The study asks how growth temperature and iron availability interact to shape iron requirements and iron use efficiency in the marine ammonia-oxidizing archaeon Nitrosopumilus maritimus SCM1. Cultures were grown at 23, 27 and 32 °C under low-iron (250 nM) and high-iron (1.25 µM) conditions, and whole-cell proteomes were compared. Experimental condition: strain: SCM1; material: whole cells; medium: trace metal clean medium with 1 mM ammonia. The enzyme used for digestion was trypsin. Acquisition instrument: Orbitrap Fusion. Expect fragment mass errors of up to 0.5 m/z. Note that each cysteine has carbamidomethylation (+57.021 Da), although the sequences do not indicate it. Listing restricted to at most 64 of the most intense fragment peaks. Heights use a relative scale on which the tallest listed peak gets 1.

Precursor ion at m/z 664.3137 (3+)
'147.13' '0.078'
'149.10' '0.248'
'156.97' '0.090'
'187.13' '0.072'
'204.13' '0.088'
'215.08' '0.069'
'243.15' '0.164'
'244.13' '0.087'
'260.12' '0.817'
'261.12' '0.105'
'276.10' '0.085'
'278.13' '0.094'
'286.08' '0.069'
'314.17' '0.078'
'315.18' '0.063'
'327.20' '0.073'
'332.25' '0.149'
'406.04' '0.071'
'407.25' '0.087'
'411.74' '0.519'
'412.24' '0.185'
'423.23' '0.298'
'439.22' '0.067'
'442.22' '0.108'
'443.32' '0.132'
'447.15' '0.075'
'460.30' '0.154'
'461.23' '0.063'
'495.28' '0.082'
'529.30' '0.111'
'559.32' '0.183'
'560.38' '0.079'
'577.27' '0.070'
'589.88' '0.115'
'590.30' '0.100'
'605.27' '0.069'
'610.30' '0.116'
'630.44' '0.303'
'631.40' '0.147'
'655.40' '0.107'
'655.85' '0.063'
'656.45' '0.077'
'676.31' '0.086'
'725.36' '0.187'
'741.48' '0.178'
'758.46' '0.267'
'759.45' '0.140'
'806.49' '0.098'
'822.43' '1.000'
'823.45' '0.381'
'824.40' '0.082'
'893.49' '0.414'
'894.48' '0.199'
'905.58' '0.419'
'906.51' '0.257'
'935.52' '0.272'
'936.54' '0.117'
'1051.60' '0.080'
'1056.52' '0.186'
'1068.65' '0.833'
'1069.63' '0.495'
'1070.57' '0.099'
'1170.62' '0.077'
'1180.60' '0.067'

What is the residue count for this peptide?
It contains 17 residues.

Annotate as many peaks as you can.
147.13 [y(1)] | 243.15 [b(2)-NH3] | 260.12 [b(2)] | 314.17 [b(3)-NH3] | 411.74 [y(7)++] | 412.24 [b(4)-H2O] | 447.15 [y(8)++] | 495.28 [y(4)] | 610.30 [y(5)] | 725.36 [y(6)] | 806.49 [b(7)] | 822.43 [y(7)] | 823.45 [y(7) M+1] | 893.49 [y(8)] | 894.48 [y(8) M+1] | 935.52 [b(8)] | 936.54 [b(8) M+1] | 1056.52 [y(9)]

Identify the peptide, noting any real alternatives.
MKAVVYNEYAPDDNYAK
Confidence in the match: near certain, 98%